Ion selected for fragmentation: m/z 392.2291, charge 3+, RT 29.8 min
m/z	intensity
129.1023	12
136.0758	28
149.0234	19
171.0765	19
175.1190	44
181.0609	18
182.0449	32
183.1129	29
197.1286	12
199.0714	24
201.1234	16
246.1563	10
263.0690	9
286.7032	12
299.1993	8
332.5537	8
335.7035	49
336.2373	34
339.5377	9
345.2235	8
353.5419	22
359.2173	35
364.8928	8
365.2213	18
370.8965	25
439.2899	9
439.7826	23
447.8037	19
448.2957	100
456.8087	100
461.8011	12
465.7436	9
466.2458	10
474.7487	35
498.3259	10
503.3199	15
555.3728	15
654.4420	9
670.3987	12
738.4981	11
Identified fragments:
mz,ion
175.1190,y1
286.7032,y4++
336.2373,y5++
456.8087,y7++
263.0690,b2
555.3728,y4-NH3
654.4420,y5-NH3
448.2957,y7-NH3++
199.0714,b2-CH4SO
370.8965,precursor-CH4SO+++
Likeliest peptide: DM[Oxidation]QLVLRKR
Assignment confidence: very strong
Close rivals: nothing close
Calculated mass: 1173.6652 Da
Matched intensity: 42%
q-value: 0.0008
Source protein: Kinesin-like protein KIF13B (KIF13B, Q9NQT8)
Position in protein: 1262-1270
Measured neutral mass: 1173.665 Da

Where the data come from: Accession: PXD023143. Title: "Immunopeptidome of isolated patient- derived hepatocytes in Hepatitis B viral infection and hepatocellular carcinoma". Source organism: Homo sapiens. Sample conditions: extract: HLA-I bound peptides (immunoprecipitation). The peptides under study were measured in the absence of a protease digestion step. Instrument: Orbitrap Fusion Lumos, HCD.